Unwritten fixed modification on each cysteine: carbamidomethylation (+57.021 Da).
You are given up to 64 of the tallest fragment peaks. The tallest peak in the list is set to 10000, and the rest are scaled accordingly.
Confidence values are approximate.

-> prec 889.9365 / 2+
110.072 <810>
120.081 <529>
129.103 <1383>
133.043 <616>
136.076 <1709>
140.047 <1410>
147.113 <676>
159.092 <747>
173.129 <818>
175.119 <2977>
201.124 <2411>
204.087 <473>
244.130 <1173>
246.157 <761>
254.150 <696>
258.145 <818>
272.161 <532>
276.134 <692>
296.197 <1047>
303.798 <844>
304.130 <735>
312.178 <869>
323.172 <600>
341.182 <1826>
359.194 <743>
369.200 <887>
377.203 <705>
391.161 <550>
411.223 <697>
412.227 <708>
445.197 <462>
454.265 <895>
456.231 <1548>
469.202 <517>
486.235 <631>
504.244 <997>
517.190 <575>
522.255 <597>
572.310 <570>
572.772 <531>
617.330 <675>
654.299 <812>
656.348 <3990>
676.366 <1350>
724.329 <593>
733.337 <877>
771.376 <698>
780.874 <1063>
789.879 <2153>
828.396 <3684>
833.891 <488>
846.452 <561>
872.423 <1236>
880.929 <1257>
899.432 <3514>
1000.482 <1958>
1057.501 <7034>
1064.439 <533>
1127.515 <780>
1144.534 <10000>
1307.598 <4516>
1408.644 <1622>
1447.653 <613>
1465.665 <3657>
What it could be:
  LSIGTYSGTAGDSLSGHR (85%)
  LSLGTYSGTAGDSLSGHR (15%)
Modified residues: none | Monoisotopic mass: 1777.8595 Da | Order taken from the database: L1-S2, S13-L14
Annotated peaks under the best match:
  175.119 y1
  312.178 y2
  369.200 y3
  456.231 y4
  656.348 y6
  771.376 y7
  828.396 y8
  899.432 y9
  1000.482 y10
  1057.501 y11
  1144.534 y12
  572.772 y12 2+
  1307.598 y13
  654.299 y13 2+
  1408.644 y14
  1465.665 y15
  733.337 y15 2+
  789.879 y16 2+
  201.124 b2
  1127.515 y12-NH3
  1447.653 y15-H2O
  724.329 y15-H2O 2+
  780.874 y16-H2O 2+
  296.197 b3-H2O
  454.265 b5-H2O
  617.330 b6-H2O
  173.129 a2
  880.929 p-H2O 2+
  254.150 int IGT-H2O
  258.145 int SIG
  272.161 int IGT
  359.194 int SIGT
  110.072 immonium H
  136.076 immonium Y

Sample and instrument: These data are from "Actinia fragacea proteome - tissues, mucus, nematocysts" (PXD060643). Species: Actinia fragacea. Sample details: extract: SDT buffer protein extract, trypsin digest. Proteolysis was carried out with trypsin. The spectra come from Q Exactive HF, and fragmentation was by HCD.